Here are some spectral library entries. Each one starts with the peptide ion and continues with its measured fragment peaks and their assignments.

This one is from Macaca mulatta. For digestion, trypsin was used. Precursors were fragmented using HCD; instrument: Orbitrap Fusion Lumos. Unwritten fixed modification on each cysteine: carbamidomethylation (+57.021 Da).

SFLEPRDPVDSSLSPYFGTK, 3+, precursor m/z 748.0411
pk 178.201 13
pk 178.221 28
pk 207.113 97 a2
pk 217.134 16
pk 235.108 47 b2
pk 243.135 12 int LE
pk 305.183 10 y3
pk 348.194 16 b3
pk 452.252 24 y4
pk 467.198 32
pk 477.232 11 b4
pk 495.190 10
pk 634.291 12
pk 645.333 20
pk 648.306 21
pk 680.342 23 int PRDPVD
pk 712.369 62 y6
pk 719.377 11
pk 758.416 34
pk 781.386 11 y7-H2O
pk 799.401 66 y7
pk 809.379 11
pk 845.421 10 b7
pk 874.941 11
pk 883.443 61 y16++
pk 912.485 23 y8
pk 922.456 14
pk 928.523 100
pk 930.518 12
pk 947.965 17 y17++
pk 973.471 12
pk 999.546 33
pk 1004.505 40 y18++
pk 1041.543 11 b9
pk 1086.553 16 y10
pk 1156.564 14 b10
pk 1201.576 22 y11
pk 1210.559 11
pk 1312.620 13 b12-H2O
pk 1330.624 12 b12
Estimated probability: 99%

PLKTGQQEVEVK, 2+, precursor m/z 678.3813
pk 120.081 9
pk 129.103 86 y1-H2O
pk 130.086 10 y1-NH3
pk 136.076 8
pk 147.113 29 y1
pk 149.164 36
pk 149.177 18
pk 183.150 71 a2
pk 211.145 27 b2
pk 212.105 8
pk 242.188 14 int LK
pk 246.183 36 y2
pk 250.120 7
pk 266.126 8
pk 339.242 18 b3
pk 357.218 12 y3-H2O
pk 375.228 14 y3
pk 440.290 13 b4
pk 471.180 8
pk 474.297 15 y4
pk 555.799 9 b10++
pk 564.810 7 y10-NH3++
pk 573.319 57 y10++
pk 621.305 7
pk 629.861 13 y11++
pk 669.383 15 precursor-H2O++
pk 669.879 17 precursor-NH3++
pk 771.408 11
pk 882.477 11 b8
pk 900.458 15
pk 901.449 7
pk 916.487 42 y8
pk 981.551 10 b9
pk 999.523 19 y9-H2O
pk 1017.536 100 y9
pk 1110.594 23 b10
pk 1143.600 12
pk 1145.632 49 y10
pk 1209.665 10 b11
pk 1258.700 7 y11
Estimated probability: 99%